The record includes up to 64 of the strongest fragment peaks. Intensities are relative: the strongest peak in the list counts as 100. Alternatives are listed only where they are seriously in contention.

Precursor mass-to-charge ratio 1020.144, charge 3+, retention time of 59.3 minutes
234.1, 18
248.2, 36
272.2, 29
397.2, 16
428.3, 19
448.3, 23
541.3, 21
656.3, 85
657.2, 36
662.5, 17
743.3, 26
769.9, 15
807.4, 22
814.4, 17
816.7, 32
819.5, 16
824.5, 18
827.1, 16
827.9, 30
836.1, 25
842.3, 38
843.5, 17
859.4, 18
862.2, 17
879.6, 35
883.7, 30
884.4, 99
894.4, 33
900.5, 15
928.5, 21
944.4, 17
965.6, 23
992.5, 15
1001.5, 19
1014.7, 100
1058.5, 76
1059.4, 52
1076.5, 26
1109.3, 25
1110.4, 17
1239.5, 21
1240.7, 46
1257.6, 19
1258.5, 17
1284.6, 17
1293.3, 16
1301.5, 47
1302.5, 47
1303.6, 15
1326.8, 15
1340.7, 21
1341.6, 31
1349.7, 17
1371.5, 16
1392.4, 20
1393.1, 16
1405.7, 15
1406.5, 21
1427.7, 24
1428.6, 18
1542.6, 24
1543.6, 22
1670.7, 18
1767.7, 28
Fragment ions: -
Suggested sequence: none found
Precursor neutral mass: 3057.410 Da

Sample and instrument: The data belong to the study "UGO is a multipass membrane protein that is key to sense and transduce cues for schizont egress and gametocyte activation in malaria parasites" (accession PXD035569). The specimen is from Plasmodium berghei ANKA. Co-immunoprecipitation from purified gametocytes, on-bead trypsin digestion; nanoLC (Easy nLC1200) ESI-MS/MS on Orbitrap Fusion Lumos, data-dependent acquisition, MS1 at 120000 resolution, 3 s cycle. The sample: strain: ANKA; material: purified gametocytes; extract: co-immunoprecipitation, on-bead trypsin digest. enzyme=trypsin. Run on Orbitrap Fusion Lumos. Fragments were measured at unit resolution, so match them within 0.5 m/z.